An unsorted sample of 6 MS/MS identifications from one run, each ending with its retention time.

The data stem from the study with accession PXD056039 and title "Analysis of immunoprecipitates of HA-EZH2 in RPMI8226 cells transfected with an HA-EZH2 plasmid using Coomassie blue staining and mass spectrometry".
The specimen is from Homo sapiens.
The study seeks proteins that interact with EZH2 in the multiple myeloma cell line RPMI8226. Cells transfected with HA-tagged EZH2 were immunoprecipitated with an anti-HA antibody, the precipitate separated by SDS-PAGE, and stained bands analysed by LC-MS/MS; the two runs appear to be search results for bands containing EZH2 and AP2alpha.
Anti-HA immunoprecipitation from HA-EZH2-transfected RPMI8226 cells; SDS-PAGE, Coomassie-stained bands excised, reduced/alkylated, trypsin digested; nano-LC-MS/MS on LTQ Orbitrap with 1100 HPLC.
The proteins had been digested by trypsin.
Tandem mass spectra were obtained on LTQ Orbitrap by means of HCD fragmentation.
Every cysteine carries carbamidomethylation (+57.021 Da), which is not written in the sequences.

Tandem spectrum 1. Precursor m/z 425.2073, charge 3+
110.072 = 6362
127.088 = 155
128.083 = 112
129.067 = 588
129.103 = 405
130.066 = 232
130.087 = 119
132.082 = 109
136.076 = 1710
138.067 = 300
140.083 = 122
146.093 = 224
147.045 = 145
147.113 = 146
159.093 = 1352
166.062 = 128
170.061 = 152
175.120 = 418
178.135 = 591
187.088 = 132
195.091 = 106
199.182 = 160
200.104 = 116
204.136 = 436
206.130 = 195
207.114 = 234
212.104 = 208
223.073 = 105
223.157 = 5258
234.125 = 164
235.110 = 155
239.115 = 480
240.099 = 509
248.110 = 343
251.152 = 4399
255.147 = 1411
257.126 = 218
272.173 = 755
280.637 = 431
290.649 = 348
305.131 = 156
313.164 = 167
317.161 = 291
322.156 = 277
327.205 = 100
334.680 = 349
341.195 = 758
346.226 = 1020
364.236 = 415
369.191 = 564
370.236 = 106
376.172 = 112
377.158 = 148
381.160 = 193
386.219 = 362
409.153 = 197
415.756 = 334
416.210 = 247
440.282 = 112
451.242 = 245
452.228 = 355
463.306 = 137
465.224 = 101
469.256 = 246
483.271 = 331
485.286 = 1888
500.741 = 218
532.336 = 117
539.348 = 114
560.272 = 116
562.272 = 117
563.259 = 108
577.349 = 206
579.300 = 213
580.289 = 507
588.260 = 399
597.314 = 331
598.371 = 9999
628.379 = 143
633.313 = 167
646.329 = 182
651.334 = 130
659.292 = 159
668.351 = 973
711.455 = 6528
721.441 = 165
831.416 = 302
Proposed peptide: QQWYAQQHGK (prob. 99%)
Ions assigned: 110.072 [imm. H], 129.103 [y1-18], 130.087 [y1-17], 136.076 [imm. Y], 147.113 [y1], 159.093 [imm. W], 204.136 [y2], 239.115 [b2-18], 240.099 [b2-17], 257.126 [b2], 290.649 [y5-17(2+)], 334.680 [y6(2+)], 341.195 [y3], 416.210 [y7(2+)], 451.242 [y4-18], 452.228 [y4-17], 465.224 [internal-AQQH], 469.256 [y4], 500.741 [y8-17(2+)], 580.289 [y5-17], 588.260 [b4-18], 597.314 [y5], 659.292 [b5-18], 668.351 [y6], 831.416 [y7]
Probably mixed in: HLLVNPR/2 at m/z 424.76, with 175.120 [y1], 251.152 [b2], 272.173 [y2], 364.236 [b3], 386.219 [y3], 463.306 [b4], 485.286 [y4], 577.349 [b5], 598.371 [y5], 711.455 [y6]
Retention time: 13.0 min

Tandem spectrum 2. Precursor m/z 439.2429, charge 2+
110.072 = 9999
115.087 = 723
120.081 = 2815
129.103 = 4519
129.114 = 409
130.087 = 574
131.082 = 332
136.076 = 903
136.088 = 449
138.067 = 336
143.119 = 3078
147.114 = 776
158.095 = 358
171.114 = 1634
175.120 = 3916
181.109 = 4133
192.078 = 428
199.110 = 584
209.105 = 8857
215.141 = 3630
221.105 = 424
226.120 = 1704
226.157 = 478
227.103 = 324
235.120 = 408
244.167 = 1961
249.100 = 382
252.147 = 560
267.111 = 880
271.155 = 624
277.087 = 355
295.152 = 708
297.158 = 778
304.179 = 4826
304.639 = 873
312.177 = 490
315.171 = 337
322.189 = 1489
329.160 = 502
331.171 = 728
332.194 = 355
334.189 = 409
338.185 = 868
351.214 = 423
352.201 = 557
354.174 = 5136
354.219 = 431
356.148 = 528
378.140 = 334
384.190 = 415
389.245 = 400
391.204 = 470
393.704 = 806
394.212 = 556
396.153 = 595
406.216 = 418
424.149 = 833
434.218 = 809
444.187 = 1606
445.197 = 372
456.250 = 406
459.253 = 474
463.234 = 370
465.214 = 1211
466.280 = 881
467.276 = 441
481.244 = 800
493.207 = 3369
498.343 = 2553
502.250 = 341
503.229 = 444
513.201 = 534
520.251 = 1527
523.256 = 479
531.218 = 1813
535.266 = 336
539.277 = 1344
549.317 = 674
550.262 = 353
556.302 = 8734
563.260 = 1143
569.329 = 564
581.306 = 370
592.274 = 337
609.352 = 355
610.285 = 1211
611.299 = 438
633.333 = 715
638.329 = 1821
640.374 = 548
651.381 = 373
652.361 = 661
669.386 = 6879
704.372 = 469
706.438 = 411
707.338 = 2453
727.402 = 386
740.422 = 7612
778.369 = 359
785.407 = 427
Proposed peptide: HALPFHR (prob. 99%)
Ions assigned: 110.072 [imm. H], 120.081 [imm. F], 129.114 [imm. R], 158.095 [y1-17], 175.120 [y1], 181.109 [a2], 209.105 [b2], 295.152 [y2-17], 304.179 [b3-18], 312.177 [y2], 322.189 [b3], 459.253 [y3], 539.277 [y4-17], 556.302 [y4], 652.361 [y5-17], 669.386 [y5], 740.422 [y6]
Retention time: 11.8 min

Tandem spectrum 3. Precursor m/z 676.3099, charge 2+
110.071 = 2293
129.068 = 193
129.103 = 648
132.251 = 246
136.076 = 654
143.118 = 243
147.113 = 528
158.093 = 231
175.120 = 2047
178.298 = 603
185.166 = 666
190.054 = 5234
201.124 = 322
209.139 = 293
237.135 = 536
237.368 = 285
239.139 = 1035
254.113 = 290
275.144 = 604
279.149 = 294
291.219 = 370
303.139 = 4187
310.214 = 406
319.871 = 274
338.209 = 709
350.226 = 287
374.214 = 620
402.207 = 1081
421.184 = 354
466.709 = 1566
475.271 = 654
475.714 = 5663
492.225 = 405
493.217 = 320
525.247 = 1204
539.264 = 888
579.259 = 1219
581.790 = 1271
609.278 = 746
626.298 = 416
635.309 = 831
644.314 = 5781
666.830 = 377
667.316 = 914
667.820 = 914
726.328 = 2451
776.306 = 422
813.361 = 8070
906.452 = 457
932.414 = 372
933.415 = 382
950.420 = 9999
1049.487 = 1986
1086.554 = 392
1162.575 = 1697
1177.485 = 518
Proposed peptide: [Acetyl]-M[Oxidation]LVHSFSAMDR (prob. 99%)
Ions assigned: 110.071 [imm. H], 158.093 [y1-17], 175.120 [y1], 190.054 [b1], 209.139 [internal-VH-28], 237.135 [internal-VH], 239.139 [b2-64], 275.144 [a2], 303.139 [b2], 338.209 [b3-64], 374.214 [a3], 402.207 [b3], 421.184 [y3], 466.709 [y8-18(2+)], 475.271 [b4-64], 475.714 [y8(2+)], 492.225 [y4], 525.247 [y9(2+)], 539.264 [b4], 579.259 [y5], 581.790 [y10(2+)], 626.298 [b5], 644.314 [p-64(2+)], 726.328 [y6], 813.361 [y7], 932.414 [y8-18], 933.415 [y8-18 M+1], 950.420 [y8], 1049.487 [y9], 1162.575 [y10]
Retention time: 59.9 min

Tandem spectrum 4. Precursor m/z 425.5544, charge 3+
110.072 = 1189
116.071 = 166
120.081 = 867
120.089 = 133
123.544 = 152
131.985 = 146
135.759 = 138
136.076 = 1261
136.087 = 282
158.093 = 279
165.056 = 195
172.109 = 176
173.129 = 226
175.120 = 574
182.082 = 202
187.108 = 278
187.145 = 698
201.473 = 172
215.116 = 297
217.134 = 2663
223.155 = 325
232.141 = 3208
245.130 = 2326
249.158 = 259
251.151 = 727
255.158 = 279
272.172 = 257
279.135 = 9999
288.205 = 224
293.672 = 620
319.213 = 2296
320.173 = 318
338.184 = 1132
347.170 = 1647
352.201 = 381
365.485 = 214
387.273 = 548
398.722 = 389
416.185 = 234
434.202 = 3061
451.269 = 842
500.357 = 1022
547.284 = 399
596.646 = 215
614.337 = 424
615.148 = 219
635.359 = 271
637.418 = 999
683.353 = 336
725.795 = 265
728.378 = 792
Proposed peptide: SLHLYNISDGR (prob. 99%)
Ions assigned: 110.072 [imm. H], 136.076 [imm. Y], 158.093 [y1-17], 173.129 [a2], 175.120 [y1], 215.116 [y2-17], 217.134 [b4-18(2+)], 223.155 [internal-LH-28], 232.141 [y2], 251.151 [internal-LH], 320.173 [b3-18], 338.184 [b3], 347.170 [y3], 434.202 [y4], 451.269 [b4], 547.284 [y5], 614.337 [b5], 728.378 [b6]
Retention time: 37.5 min

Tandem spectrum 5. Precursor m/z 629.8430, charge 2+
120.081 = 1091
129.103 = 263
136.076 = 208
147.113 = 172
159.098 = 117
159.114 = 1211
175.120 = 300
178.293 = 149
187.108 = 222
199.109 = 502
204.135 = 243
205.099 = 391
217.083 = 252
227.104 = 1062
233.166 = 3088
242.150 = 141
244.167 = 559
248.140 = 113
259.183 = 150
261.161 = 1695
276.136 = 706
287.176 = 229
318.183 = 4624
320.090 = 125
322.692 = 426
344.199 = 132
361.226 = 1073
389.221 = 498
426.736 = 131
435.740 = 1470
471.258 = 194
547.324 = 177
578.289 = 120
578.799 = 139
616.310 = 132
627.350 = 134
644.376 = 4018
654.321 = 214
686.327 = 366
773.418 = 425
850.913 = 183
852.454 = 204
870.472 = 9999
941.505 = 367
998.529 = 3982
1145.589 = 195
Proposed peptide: LFGAPEPSTIAR (prob. 99%)
Ions assigned: 120.081 [imm. F], 175.120 [y1], 199.109 [internal-PE-28], 205.099 [internal-FG], 227.104 [internal-PE], 233.166 [a2], 261.161 [b2], 276.136 [internal-FGA], 318.183 [b3], 322.692 [y6(2+)], 361.226 [a4], 389.221 [b4], 426.736 [y8-18(2+)], 435.740 [y8(2+)], 471.258 [y9(2+)], 547.324 [y5], 627.350 [y6-17], 644.376 [y6], 773.418 [y7], 852.454 [y8-18], 870.472 [y8], 941.505 [y9], 998.529 [y10]
Retention time: 48.9 min

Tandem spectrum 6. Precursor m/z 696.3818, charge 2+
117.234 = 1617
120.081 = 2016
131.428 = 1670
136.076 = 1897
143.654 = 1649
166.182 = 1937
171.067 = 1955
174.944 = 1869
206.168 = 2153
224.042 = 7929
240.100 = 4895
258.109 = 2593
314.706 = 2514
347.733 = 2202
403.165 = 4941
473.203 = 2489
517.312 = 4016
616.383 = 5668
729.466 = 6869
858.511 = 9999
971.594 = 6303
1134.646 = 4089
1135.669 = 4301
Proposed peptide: EQYLELVSAALR (prob. 99%)
Ions assigned: 136.076 [imm. Y], 240.100 [b2-18], 258.109 [b2], 403.165 [b3-18], 517.312 [y5], 616.383 [y6], 729.466 [y7], 858.511 [y8], 971.594 [y9], 1134.646 [y10]
Retention time: 96.2 min